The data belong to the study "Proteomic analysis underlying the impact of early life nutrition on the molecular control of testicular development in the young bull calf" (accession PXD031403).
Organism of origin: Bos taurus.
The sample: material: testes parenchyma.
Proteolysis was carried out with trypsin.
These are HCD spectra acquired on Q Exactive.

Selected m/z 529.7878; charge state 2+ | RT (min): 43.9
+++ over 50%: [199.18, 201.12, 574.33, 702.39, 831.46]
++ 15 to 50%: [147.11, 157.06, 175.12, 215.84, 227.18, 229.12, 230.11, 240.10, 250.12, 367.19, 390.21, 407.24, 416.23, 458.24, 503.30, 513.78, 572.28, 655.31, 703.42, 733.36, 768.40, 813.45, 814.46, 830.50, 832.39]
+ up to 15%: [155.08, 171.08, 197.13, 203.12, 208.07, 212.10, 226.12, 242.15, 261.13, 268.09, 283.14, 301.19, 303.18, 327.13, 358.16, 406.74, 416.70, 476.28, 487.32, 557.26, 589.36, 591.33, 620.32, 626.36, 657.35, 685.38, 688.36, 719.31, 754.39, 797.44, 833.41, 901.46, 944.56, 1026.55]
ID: LILM(ox)NPEGR
Chance of being right: 99%
Other candidates: none close
Molecular formula: C45H79N13O14S
Explained intensity: 21%
Cleavages seen: 5 of 8
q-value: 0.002
Order not shown by the fragments: P6-G8
Ions assigned:
| m/z | ion |
|---|---|
| 175.12 | y1 |
| 199.18 | a2 |
| 227.18 | b2 |
| 416.70 | y7++ |
| 458.24 | y4 |
| 572.28 | y5 |
| 655.31 | y6-CH4SO |
| 719.31 | y6 |
| 768.40 | y7-CH4SO |
| 832.39 | y7 |